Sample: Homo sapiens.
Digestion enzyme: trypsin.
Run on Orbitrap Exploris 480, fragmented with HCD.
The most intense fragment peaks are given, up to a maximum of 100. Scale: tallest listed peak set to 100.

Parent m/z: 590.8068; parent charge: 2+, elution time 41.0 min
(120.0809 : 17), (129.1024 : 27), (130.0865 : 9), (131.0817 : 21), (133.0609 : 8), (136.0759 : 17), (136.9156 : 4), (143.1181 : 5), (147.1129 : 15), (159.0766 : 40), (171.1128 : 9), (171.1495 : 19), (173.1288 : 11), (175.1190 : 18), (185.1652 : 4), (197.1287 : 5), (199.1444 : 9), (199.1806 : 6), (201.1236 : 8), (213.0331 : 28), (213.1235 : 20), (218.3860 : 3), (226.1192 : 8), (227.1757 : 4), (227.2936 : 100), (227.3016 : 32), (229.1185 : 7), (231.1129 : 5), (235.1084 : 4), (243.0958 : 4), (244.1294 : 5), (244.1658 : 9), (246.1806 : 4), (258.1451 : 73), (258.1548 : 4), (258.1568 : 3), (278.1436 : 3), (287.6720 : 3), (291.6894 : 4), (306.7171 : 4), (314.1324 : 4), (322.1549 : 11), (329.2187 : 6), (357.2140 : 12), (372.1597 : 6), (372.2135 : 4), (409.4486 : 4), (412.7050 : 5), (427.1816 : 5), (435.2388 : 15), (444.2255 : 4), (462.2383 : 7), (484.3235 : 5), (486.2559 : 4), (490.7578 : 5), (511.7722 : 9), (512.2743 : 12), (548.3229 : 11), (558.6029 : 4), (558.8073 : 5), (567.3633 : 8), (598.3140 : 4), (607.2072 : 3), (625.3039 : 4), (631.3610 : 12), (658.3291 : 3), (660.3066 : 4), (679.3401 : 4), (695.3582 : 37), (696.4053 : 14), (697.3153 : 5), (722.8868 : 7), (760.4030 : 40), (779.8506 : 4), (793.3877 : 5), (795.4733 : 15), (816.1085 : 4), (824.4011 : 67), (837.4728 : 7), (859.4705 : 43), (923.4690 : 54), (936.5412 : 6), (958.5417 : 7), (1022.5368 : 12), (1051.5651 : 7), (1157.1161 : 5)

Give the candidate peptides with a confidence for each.
SAVVEM[+15.9949]LIM[+15.9949]R
How sure: very strong

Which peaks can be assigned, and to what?
131.0817  a2
159.0766  b2
175.1190  y1
258.1451  b3
258.1568  y2-CH4SO
322.1549  y2
329.2187  a4
357.2140  b4
412.7050  y6(2+)
435.2388  y3
462.2383  y7(2+)
484.3235  y4-CH4SO
486.2559  b5
511.7722  y8(2+)
548.3229  y4
558.8073  parent-CH4SO(2+)
631.3610  y5-CH4SO
695.3582  y5
760.4030  y6-CH4SO
824.4011  y6
859.4705  y7-CH4SO
923.4690  y7
958.5417  y8-CH4SO
1022.5368  y8

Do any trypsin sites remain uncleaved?
It has none.

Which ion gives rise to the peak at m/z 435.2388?
m/z 435.2388 is assigned as y3, that is, the last 3 residues (IMR), charge 1+.

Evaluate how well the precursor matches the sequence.
That is an error of -0.1 ppm, since the calculated m/z is 590.8069.

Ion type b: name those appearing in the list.
b2, b3, b4 and b5.